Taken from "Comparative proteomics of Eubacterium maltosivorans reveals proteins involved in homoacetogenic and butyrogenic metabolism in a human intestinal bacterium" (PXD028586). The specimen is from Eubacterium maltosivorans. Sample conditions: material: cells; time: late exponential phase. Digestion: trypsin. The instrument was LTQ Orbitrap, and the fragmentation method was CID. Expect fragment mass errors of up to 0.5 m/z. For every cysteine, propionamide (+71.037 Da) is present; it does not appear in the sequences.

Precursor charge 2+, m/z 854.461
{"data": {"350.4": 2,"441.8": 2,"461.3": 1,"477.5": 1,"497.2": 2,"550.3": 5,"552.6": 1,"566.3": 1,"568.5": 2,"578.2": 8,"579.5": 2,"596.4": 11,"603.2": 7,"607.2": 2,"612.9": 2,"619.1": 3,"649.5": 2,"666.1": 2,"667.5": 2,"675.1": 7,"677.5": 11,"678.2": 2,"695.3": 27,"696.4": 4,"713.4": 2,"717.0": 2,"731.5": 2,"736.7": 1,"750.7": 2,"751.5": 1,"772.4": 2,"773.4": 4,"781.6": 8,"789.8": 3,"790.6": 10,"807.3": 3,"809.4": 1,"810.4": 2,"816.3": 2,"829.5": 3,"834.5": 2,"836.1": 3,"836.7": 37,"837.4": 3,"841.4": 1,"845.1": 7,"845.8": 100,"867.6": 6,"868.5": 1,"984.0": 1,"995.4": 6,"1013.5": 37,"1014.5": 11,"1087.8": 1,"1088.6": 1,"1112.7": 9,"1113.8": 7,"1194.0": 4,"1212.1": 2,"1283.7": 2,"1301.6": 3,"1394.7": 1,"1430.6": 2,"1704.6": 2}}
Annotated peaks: 578.2 b5-H2O+ | 596.4 b5+ | 675.1 y12++ | 677.5 b6-H2O+ | 695.3 b6+ | 696.4 b6+ iso1 | 731.5 y6+ | 845.8 parent-H2O++ | 1013.5 y9+ | 1014.5 y9+ iso1 | 1112.7 y10+ | 1113.8 y10+ iso1 | 1283.7 b12-H2O+ | 1301.6 b12+
Candidate: ETEHVVPGKKPVEMK
How sure: 99%
Elemental formula: C75H126N20O23S
Monoisotopic mass: 1706.9025 Da
Share of listed intensity explained: 59%
Bonds covered: 5 of 14
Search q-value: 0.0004
Protein's organism: Eubacterium maltosivorans